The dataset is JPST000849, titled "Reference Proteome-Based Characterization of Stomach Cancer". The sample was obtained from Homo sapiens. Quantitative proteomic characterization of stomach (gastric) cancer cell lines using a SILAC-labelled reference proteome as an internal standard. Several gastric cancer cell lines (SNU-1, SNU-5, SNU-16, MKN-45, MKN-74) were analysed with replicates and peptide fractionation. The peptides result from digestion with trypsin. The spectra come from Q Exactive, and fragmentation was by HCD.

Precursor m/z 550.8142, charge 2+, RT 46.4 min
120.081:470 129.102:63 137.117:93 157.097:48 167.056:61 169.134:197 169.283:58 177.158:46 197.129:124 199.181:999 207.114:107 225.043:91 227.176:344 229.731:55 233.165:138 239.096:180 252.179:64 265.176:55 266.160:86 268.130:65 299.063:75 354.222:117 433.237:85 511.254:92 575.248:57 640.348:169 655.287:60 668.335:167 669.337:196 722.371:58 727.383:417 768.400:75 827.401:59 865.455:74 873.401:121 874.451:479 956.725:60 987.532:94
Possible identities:
- LLFSNTAAQK(+8) 0.99
Mods: a heavy SILAC label on K10; Molecular formula: C43[13C]6H81N11[15N]2O15; Calculated monoisotopic mass: 1099.6117 Da; Intensity explained: 57%; Bond coverage: 5 of 9; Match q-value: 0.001; From protein: Paired amphipathic helix protein Sin3a (SIN3A, Q96ST3); Protein positions: 866-875; Precursor neutral mass: 1099.614 Da
Peak identities: imm(F) 120.08, y1-H2O+ 137.12, a2+ 199.18, b2+ 227.18, y2-H2O+ 265.18, y2-NH3+ 266.16, y3+ 354.22, y6+ 640.35, y7+ 727.38, y8+ 874.45, y9+ 987.53